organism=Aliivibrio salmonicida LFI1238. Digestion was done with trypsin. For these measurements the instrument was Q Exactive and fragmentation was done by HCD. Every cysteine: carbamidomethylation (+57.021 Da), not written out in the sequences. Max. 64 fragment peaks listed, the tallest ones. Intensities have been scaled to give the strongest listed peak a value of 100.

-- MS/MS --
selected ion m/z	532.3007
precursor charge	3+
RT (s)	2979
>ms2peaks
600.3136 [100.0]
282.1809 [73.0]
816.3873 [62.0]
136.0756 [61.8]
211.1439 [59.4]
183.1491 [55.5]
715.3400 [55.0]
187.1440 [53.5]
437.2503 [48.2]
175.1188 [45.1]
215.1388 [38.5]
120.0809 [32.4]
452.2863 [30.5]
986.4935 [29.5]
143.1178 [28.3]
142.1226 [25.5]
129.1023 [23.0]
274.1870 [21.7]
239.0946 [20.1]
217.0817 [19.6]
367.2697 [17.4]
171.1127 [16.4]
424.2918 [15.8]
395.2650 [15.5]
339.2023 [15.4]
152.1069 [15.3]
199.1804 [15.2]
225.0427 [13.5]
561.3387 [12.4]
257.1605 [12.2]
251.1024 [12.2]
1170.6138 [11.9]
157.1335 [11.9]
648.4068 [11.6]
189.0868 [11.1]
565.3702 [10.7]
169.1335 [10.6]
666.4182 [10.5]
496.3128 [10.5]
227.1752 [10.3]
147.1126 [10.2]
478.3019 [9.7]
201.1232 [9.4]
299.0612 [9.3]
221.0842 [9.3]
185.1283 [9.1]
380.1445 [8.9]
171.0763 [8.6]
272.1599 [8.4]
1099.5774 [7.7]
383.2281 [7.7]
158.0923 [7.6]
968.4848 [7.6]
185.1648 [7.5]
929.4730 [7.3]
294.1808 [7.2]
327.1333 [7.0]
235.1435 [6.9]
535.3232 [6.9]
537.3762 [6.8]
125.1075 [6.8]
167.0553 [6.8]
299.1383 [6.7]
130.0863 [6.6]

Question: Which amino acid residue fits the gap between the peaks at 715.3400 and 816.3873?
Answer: The spacing of 101.0473 matches threonine (T), whose residue mass is 101.0477.

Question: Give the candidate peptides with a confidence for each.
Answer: LTPLAIGITDYYVR
Assignment confidence: high

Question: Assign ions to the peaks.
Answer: 136.0756 [imm Y]; 143.1178 [int. IG-CO]; 157.1335 [int. LA-CO]; 158.0923 [y1-NH3+]; 171.1127 [int. IG]; 175.1188 [y1+]; 183.1491 [int. PL-CO]; 185.1283 [int. LA]; 187.1440 [a2+]; 189.0868 [int. TD-CO]; 211.1439 [int. PL]; 215.1388 [b2+]; 217.0817 [int. TD]; 257.1605 [y2-NH3+]; 272.1599 [int. GIT]; 274.1870 [y2+]; 282.1809 [int. PLA]; 294.1808 [b3-H2O+]; 299.1383 [int. YY-CO]; 327.1333 [int. YY]; 380.1445 [int. TDY]; 383.2281 [int. TPLA]; 395.2650 [int. PLAI]; 437.2503 [y3+]; 452.2863 [int. PLAIG]; 478.3019 [b5-H2O+]; 496.3128 [b5+]; 565.3702 [int. PLAIGI]; 600.3136 [y4+]; 648.4068 [b7-H2O+]; 666.4182 [b7+]; 715.3400 [y5+]; 816.3873 [y6+]; 929.4730 [y7+]; 968.4848 [y8-H2O+]; 986.4935 [y8+]; 1099.5774 [y9+]; 1170.6138 [y10+]

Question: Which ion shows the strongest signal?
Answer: m/z 600.3136: y4+, the last 4 residues (YYVR), charge 1+.

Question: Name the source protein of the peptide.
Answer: Chromosome partition protein MukF (mukF, B6ERZ9), residues 108 to 121.

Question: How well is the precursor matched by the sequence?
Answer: The error is +2.3 ppm, given a calculated m/z of 532.2995.

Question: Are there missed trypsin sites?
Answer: No missed cleavages.